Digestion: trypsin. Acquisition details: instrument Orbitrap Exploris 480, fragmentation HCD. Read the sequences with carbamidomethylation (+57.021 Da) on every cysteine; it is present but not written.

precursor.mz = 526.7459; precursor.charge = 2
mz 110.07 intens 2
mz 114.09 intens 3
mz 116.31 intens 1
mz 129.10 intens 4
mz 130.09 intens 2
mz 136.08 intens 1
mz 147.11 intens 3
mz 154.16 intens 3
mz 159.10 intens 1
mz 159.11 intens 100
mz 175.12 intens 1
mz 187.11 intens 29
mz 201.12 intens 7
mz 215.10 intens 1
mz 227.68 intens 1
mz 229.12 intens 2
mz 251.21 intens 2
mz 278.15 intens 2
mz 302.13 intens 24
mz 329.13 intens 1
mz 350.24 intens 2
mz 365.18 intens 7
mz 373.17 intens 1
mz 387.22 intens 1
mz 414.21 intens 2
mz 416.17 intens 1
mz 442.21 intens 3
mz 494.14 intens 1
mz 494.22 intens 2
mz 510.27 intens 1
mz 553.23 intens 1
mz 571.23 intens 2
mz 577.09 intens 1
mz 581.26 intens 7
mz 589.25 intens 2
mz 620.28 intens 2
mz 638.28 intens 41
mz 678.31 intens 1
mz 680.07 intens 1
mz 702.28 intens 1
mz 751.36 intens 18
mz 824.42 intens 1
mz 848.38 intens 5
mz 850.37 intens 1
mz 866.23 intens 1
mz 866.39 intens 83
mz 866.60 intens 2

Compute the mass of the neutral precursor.
1051.477 Da, from (m/z − 1.00728) × 2.

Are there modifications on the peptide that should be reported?
No modification to report.

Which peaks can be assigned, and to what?
147.11 [y1 +K] | 278.15 [y2 +M] | 365.18 [y3 +S] | 494.22 [y4 +E] | 581.26 [y5 +S] | 638.28 [y6 +G] | 751.36 [y7 +L] | 866.39 [y8 +D] | 187.11 [b2 +SV] | 302.13 [b3 +D] | 129.10 [y1-H2O] | 130.09 [y1-NH3] | 848.38 [y8-H2O] | 159.11 [a2] | 201.12 [DL-CO internal] | 215.10 [VD internal] | 229.12 [DL internal] | 373.17 [DLGS internal]

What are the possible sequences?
{"SVDLGSESMK": 0.99}